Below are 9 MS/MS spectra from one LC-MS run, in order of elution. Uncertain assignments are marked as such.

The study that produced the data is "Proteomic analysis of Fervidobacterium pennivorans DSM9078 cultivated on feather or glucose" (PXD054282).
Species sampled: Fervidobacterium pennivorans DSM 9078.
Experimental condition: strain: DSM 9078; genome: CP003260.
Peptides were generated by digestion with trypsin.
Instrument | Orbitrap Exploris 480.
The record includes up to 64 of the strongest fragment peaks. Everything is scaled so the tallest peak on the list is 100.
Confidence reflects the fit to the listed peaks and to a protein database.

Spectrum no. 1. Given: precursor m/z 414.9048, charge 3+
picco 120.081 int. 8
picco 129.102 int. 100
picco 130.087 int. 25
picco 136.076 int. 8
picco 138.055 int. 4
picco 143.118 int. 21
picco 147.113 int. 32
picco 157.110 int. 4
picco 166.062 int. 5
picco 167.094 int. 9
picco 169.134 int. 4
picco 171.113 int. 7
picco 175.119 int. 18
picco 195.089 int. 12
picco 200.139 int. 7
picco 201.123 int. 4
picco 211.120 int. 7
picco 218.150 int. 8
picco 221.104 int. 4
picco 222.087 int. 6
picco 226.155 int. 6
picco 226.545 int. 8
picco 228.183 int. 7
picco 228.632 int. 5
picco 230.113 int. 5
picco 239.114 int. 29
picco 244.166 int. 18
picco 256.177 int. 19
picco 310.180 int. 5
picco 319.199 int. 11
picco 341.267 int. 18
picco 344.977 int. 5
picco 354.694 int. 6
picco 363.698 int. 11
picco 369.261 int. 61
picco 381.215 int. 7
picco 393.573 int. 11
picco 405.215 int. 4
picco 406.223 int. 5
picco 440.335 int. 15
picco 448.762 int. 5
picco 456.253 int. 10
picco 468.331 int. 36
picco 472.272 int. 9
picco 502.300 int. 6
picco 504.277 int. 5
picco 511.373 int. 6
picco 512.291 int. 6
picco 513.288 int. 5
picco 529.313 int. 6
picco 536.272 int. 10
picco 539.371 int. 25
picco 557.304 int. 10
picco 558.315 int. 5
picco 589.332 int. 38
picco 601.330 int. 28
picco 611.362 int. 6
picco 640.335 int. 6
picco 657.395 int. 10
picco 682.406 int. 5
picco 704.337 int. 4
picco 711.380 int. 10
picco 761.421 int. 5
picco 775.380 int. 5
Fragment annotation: 147.113 is y1 | 218.150 is y2 | 319.199 is y3 | 456.253 is y4 | 228.632 is y4++ | 557.304 is y5 | 704.337 is y6 | 775.380 is y7 | 256.177 is b2 | 369.261 is b3 | 468.331 is b4 | 539.371 is b5 | 513.288 is b9++ | 129.102 is y1-H2O | 130.087 is y1-NH3 | 200.139 is y2-H2O | 201.123 is y2-NH3 | 711.380 is y7-CH4SO | 120.081 is b2-NH3++ | 226.155 is b4-NH3++ | 504.277 is b9-H2O++ | 228.183 is a2 | 341.267 is a3 | 440.335 is a4 | 511.373 is a5 | 393.573 is precursor-CH4SO+++
Rank 1: RVIVAM[+15.9949]THTAK
Probability: 0.99

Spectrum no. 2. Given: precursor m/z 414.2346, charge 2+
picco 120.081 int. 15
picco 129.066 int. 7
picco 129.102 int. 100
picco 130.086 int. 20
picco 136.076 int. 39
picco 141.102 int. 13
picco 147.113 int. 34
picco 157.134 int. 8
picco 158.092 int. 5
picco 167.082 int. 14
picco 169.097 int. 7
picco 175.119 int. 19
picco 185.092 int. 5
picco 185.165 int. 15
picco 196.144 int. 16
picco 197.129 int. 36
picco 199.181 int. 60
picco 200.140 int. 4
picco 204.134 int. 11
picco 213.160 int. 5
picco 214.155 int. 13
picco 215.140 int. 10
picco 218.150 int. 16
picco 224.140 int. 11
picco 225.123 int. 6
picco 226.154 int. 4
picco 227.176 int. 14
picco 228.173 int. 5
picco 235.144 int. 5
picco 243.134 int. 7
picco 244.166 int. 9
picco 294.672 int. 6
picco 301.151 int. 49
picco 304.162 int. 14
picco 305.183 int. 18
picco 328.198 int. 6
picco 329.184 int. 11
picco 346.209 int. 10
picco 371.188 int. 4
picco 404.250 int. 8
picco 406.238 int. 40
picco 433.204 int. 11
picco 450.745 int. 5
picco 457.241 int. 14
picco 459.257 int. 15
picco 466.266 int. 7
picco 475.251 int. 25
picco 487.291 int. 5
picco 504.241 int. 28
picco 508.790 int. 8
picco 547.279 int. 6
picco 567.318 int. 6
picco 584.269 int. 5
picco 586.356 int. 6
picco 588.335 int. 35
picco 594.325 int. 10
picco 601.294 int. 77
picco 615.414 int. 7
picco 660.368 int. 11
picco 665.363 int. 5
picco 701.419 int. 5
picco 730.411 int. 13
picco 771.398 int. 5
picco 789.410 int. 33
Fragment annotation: 175.119 is y1 | 304.162 is y2 | 433.204 is y3 | 504.241 is y4 | 601.294 is y5 | 301.151 is y5++ | 227.176 is b2 | 158.092 is y1-NH3 | 584.269 is y5-NH3 | 199.181 is a2
Rank 1: ILPAEER
Probability: 0.95

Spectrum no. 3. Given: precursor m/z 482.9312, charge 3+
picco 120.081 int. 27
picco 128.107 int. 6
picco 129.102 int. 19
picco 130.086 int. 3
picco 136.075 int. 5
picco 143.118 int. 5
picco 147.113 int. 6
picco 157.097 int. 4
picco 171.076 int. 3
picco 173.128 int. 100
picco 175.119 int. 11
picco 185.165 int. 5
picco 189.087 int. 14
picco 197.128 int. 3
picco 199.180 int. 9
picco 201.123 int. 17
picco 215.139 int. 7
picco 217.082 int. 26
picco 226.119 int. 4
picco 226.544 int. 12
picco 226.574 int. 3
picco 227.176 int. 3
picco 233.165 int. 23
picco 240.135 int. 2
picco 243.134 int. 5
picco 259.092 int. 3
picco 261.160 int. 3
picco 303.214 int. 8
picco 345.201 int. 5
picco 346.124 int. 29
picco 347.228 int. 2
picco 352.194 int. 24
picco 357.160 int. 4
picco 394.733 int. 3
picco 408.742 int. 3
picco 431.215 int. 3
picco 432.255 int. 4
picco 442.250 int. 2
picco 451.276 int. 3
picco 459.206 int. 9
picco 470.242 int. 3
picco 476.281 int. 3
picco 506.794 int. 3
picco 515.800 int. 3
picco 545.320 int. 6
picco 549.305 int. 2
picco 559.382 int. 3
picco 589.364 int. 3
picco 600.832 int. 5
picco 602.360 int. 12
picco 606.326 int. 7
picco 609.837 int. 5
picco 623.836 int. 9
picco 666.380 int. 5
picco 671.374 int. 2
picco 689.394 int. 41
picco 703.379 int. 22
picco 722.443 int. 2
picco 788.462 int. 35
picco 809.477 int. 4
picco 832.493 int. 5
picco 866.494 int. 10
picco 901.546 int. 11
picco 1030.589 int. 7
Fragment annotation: 175.119 is y1 | 303.214 is y2 | 432.255 is y3 | 602.360 is y5 | 689.394 is y6 | 345.201 is y6++ | 788.462 is y7 | 394.733 is y7++ | 901.546 is y8 | 451.276 is y8++ | 1030.589 is y9 | 515.800 is y9++ | 623.836 is y11++ | 201.123 is b2 | 506.794 is y9-H2O++ | 173.128 is a2 | 189.087 is internal SE-CO | 215.139 is internal EI-CO | 217.082 is internal SE | 243.134 is internal EI | 259.092 is internal EE | 346.124 is internal SEE | 459.206 is internal ISEE
Rank 1: SISEEIVSGIEKR
Probability: 0.99
Likely interfering peptide: FLPGAMLSK [z=2] - 147.113 is y1 | 261.160 is b2 | 347.228 is y3 | 549.305 is y5 | 606.326 is y6 | 703.379 is y7

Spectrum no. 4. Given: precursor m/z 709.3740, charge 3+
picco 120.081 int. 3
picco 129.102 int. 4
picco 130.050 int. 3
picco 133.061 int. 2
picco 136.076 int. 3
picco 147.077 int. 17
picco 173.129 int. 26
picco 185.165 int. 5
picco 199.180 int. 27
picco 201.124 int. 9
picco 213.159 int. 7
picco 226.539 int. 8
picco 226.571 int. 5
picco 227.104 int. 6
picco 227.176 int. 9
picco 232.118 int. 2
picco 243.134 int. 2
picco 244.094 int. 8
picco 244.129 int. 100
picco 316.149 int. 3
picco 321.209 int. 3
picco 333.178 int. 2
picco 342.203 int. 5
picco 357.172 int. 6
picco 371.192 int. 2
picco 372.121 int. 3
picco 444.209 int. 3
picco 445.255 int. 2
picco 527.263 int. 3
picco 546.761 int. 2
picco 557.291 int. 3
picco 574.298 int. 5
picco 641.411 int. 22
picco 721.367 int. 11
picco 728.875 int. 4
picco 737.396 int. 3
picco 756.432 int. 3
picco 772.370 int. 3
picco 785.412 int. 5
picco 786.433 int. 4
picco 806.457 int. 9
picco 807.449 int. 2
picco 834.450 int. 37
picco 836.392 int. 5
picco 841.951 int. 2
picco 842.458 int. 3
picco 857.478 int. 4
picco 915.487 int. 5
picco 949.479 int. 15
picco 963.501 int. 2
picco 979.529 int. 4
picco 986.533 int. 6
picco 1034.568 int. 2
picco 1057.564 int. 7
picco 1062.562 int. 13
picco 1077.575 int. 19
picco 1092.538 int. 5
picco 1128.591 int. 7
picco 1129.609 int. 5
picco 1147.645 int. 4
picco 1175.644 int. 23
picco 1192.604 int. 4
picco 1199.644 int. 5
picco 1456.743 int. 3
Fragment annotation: 641.411 is y6 | 321.209 is y6++ | 756.432 is y7 | 857.478 is y8 | 986.533 is y9 | 1057.564 is y10 | 1128.591 is y11 | 1199.644 is y12 | 1456.743 is y14 | 728.875 is y14++ | 785.412 is y15++ | 841.951 is y16++ | 963.501 is y18++ | 201.124 is b2 | 316.149 is b3 | 444.209 is b4 | 557.291 is b5 | 129.102 is y1-H2O | 173.129 is a2 | 371.192 is internal IEQ | 842.458 is y16++ isotope
Rank 1: SLDQLIEQAAAETDPAVRAK
Probability: 0.99

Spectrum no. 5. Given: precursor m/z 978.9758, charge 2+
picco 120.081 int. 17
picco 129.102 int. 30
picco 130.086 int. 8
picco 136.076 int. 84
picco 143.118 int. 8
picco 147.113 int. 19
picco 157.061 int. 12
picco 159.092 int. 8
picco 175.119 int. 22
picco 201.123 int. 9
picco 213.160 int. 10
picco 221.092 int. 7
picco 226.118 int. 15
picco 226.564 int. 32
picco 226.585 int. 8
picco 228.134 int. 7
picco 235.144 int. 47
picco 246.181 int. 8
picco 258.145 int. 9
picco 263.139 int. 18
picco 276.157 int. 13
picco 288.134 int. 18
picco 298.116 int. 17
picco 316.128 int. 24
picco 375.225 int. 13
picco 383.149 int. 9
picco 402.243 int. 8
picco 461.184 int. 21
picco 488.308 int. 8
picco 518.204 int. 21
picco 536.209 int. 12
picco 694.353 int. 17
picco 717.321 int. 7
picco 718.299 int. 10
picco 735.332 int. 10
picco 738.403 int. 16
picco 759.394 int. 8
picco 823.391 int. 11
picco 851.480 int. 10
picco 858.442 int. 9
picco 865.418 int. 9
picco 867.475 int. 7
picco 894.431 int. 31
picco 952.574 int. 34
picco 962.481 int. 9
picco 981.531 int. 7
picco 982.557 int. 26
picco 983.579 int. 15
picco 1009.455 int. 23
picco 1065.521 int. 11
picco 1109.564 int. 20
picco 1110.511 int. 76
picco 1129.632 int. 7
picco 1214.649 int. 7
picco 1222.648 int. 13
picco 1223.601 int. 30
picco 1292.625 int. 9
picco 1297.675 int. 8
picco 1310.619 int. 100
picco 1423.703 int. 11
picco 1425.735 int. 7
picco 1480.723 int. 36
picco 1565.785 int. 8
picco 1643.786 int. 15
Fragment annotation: 147.113 is y1 | 276.157 is y2 | 375.225 is y3 | 488.308 is y4 | 738.403 is y6 | 851.480 is y7 | 1109.564 is y9 | 1222.648 is y10 | 1565.785 is y13 | 263.139 is b2 | 129.102 is y1-H2O | 130.086 is y1-NH3 | 258.145 is y2-H2O | 235.144 is a2 | 136.076 is immonium Y
Rank 1: YVEDNNLEELSYLVEK
Probability: 0.99

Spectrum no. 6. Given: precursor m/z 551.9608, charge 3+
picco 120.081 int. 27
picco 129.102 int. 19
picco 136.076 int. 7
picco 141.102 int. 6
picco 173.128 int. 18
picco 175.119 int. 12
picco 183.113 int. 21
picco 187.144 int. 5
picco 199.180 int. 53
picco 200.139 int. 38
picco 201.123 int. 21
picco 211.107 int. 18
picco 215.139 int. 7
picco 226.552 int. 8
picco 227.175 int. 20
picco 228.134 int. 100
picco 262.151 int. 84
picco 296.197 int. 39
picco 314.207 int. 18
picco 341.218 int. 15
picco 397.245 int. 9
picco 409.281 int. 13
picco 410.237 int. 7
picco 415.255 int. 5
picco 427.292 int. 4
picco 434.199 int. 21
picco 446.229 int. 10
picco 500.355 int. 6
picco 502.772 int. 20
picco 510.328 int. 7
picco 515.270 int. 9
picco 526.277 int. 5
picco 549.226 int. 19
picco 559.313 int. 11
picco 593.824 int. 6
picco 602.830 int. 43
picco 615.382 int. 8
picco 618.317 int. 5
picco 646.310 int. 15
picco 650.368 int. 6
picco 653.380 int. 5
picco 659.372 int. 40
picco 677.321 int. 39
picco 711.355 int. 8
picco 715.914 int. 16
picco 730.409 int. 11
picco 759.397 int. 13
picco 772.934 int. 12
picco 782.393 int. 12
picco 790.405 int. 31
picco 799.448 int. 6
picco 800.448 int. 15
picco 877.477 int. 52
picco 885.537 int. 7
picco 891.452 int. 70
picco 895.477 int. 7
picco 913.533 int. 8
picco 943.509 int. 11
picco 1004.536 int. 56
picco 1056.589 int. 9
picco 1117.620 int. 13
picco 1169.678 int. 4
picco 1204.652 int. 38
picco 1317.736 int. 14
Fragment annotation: 175.119 is y1 | 526.277 is y4 | 711.355 is y6 | 782.393 is y7 | 895.477 is y8 | 515.270 is b4 | 646.310 is b5 | 759.397 is b6 | 943.509 is b8 | 618.317 is a5 | 120.081 is immonium F
Rank 1: RFPNMLIANAFGFR
Probability: 0.90

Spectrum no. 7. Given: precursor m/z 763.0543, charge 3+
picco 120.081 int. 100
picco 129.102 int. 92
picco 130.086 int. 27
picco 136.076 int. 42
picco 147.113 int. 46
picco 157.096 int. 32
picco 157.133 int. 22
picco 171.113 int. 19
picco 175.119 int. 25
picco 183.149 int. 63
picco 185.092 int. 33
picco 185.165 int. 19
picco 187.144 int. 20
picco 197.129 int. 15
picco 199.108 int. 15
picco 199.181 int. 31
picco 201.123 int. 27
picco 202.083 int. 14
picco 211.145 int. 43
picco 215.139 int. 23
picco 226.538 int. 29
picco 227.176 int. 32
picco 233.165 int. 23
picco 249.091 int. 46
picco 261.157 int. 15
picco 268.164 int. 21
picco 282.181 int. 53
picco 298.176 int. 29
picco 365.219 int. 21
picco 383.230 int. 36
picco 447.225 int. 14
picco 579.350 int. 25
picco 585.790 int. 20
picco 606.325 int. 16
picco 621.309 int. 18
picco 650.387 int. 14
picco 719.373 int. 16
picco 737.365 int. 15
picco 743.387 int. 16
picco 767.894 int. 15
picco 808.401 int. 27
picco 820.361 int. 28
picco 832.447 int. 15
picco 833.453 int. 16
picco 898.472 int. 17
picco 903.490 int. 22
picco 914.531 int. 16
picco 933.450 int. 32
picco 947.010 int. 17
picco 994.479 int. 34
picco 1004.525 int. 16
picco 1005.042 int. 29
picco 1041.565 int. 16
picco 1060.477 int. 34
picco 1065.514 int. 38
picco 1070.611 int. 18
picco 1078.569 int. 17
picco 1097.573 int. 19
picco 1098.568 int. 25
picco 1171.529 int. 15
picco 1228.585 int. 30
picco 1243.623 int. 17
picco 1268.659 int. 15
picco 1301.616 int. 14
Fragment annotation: 147.113 is y1 | 261.157 is y2 | 820.361 is y7 | 933.450 is y8 | 199.108 is b2 | 585.790 is b11++ | 621.309 is b12++ | 129.102 is y1-H2O | 130.086 is y1-NH3 | 1228.585 is y11-H2O | 171.113 is a2 | 136.076 is immonium Y
Rank 1: TPLTSIHGYAEALLEDDLSNK
Probability: 0.90

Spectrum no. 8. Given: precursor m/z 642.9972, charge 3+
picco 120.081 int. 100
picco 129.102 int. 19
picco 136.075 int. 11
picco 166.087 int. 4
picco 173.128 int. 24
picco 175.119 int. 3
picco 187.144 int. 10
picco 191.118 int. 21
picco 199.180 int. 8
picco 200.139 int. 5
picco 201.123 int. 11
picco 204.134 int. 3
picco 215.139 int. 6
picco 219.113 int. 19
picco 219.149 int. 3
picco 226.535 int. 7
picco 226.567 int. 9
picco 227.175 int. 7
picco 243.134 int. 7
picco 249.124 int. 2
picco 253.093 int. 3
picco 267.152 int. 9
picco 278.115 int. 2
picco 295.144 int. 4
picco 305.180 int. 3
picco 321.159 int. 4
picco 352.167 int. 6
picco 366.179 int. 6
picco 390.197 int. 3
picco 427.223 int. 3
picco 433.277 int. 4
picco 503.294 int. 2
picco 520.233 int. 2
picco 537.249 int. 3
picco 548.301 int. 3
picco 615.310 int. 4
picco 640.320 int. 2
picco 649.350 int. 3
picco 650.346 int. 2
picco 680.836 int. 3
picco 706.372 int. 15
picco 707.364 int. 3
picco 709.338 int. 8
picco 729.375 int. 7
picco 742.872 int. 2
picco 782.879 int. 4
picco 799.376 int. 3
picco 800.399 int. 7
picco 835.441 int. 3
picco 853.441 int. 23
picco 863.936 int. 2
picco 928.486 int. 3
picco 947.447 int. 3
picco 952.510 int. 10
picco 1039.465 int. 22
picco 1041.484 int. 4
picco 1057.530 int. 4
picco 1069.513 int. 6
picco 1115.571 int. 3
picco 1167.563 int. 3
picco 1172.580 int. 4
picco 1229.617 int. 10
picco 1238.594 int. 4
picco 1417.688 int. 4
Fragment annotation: 175.119 is y1 | 1039.465 is y8 | 520.233 is y8++ | 1167.563 is y9 | 1238.594 is y10 | 742.872 is y12++ | 863.936 is y14++ | 201.123 is b2 | 173.128 is a2 | 120.081 is immonium F
Rank 1: TVLEFVAKPFSMEWSR
Probability: 0.90

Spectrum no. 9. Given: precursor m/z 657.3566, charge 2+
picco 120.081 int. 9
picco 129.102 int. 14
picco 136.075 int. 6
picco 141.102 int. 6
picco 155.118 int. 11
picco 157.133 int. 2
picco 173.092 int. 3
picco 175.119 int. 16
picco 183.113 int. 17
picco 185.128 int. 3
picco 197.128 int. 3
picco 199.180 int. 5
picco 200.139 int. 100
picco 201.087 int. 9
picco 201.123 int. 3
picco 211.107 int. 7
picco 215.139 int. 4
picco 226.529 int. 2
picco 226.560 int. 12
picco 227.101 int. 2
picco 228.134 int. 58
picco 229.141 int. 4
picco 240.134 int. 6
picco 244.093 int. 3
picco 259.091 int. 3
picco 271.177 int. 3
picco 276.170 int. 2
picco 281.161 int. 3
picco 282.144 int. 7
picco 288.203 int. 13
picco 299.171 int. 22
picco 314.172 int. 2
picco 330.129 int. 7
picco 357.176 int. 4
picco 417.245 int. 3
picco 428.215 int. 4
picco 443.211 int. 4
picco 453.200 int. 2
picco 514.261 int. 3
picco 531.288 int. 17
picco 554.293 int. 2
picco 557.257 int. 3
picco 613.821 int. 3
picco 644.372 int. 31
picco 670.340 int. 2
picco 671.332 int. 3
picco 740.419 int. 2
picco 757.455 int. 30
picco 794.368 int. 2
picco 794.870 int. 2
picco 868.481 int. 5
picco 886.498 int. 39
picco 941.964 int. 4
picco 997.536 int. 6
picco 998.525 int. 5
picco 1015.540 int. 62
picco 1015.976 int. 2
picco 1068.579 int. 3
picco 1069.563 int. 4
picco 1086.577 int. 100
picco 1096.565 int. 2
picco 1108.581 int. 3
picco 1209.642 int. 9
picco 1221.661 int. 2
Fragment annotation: 175.119 is y1 | 288.203 is y2 | 417.245 is y3 | 531.288 is y4 | 644.372 is y5 | 757.455 is y6 | 886.498 is y7 | 1015.540 is y8 | 1086.577 is y9 | 228.134 is b2 | 299.171 is b3 | 428.215 is b4 | 557.257 is b5 | 670.340 is b6 | 514.261 is y4-NH3 | 868.481 is y7-H2O | 997.536 is y8-H2O | 211.107 is b2-NH3 | 281.161 is b3-H2O | 282.144 is b3-NH3 | 200.139 is a2 | 271.177 is a3 | 157.133 is internal LA-CO | 173.092 is internal AE-CO | 185.128 is internal LA | 201.087 is internal AE | 244.093 is internal NE | 259.091 is internal EE | 314.172 is internal LAE | 330.129 is internal AEE | 357.176 is internal INE | 443.211 is internal LAEE
Rank 1: NLAEEIINELR
Probability: 0.50
Other candidates: NLAEELINELR (0.50)
These differ only by I and L, which have the same mass.